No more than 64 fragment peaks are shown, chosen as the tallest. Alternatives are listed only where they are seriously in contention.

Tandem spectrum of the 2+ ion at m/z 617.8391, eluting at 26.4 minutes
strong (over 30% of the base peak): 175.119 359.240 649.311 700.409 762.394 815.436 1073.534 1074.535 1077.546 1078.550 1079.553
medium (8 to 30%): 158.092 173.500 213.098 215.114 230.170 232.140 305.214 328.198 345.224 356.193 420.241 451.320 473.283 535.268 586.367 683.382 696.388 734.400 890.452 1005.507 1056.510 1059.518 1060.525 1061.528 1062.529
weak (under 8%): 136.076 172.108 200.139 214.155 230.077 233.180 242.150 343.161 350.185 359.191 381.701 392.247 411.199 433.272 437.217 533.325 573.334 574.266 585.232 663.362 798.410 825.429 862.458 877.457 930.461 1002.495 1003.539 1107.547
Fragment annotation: 175.119: y1+, 232.140: y2+, 345.224: y3+, 473.283: y4+, 586.367: y5+, 700.409: y6+, 815.436: y7+, 420.241: b1+, 535.268: b2+, 649.311: b3+, 762.394: b4+, 890.452: b5+, 1003.539: b6+, 158.092: y1-NH3+, 215.114: y2-NH3+, 328.198: y3-NH3+, 683.382: y6-NH3+, 798.410: y7-NH3+, 392.247: a1+, 734.400: a4+, 862.458: a5+, 214.155: int(IQ-CO), 230.077: int(DN), 242.150: int(IQ), 343.161: int(DNI), 356.193: int(NIQ), 305.214: tag ion
Sequences that fit:
1. [TMTpro]-DDNIQIGR [firm]
Mods: a TMTpro tag on the N-terminus | Molecular formula: C45[13C]7H88N14[15N]2O18 | Precursor mass error: -0.1 ppm | Share of listed intensity explained: 48% | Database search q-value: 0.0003 | Order not shown by the fragments: none

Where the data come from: Sample: Rattus norvegicus. Conditions of this sample: material: whole brain. Cleavage enzyme: trypsin. Mass spectrometer Orbitrap Fusion, fragmentation HCD.